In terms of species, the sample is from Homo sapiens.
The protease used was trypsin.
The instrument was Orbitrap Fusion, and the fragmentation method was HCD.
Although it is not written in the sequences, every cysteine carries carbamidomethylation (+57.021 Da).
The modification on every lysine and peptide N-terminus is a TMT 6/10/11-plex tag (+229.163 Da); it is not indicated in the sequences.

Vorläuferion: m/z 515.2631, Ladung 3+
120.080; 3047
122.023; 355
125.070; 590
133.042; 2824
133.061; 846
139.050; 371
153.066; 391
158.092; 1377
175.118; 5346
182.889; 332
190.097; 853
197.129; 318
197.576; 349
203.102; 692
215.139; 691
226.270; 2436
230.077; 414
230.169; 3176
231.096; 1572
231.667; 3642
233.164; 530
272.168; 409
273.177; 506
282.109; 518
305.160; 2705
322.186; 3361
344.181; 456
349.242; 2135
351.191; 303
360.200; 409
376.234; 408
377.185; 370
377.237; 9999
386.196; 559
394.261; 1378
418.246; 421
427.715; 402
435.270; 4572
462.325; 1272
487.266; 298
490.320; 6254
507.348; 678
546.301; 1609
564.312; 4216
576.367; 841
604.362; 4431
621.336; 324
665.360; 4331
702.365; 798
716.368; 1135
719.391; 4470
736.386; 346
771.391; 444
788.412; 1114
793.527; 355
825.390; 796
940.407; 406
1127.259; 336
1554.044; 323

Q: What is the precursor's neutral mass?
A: 1542.767 Da, the result of (m/z minus 1.00728) times 3.

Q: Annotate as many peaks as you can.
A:
y(1): 175.118
y(2): 322.186
y(3): 435.270
y(4): 564.312
y(5): 665.360
y(6): 825.390
y(7): 940.407
b(1): 377.237
b(2): 490.320
b(3): 604.362
b(4): 719.391
y(1)-NH3: 158.092
y(2)-NH3: 305.160
y(3)-NH3: 418.246
y(4)-H2O: 546.301
b(4)-NH3: 702.365
a(1): 349.242
a(2): 462.325
a(3): 576.367
int TE-CO: 203.102
int ND: 230.077
int TE: 231.096
int TEL: 344.181
imm. F: 120.080
imm. C(cam): 133.042
intact tag: 230.169

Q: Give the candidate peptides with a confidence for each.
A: FINDCTELFR
Assignment confidence: secure